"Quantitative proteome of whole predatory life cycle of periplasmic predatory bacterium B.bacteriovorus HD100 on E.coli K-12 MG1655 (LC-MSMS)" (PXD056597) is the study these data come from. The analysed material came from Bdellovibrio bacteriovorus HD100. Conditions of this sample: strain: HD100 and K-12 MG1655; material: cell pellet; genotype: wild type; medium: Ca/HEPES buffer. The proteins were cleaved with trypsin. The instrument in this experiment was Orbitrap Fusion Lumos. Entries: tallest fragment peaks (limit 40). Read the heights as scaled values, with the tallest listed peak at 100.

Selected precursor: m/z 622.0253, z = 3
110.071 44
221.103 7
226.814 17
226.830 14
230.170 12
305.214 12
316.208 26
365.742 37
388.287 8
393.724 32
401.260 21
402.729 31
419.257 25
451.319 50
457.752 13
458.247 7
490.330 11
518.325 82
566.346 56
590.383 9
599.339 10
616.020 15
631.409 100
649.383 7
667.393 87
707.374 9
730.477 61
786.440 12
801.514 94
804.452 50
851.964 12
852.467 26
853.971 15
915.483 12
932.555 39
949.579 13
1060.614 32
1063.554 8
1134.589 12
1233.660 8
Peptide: [TMTpro]-NVIVAMQHTDK[TMTpro] (confidence 99%)
Modifications: a TMTpro tag on the N-terminus and a TMTpro tag on K11; Elemental formula: C69[13C]14H140N18[15N]4O23S; Calculated monoisotopic mass: 1863.0533 Da; Intensity explained: 81%; Species: Bdellovibrio bacteriovorus; Precursor neutral mass: 1863.054 Da
Peak assignments:
631.409,b_3
801.514,b_5
667.393,y_3
518.325,b_2
730.477,b_4
566.346,y_2
804.452,y_4
451.319,y_1
110.071,imm. H
932.555,b_6
1060.614,b_7
393.724,y_4-H2O(2+)
402.729,y_4(2+)
419.257,b_1
616.020,p-H2O(3+)
457.752,y_5-H2O(2+)
915.483,y_5-NH3
786.440,y_4-H2O
1134.589,y_7
305.214,cleaved tag
490.330,a_2
599.339,b_8(2+)
707.374,b_10(2+)
1063.554,y_6
1233.660,y_8
649.383,y_3-H2O
458.247,y_5-NH3(2+)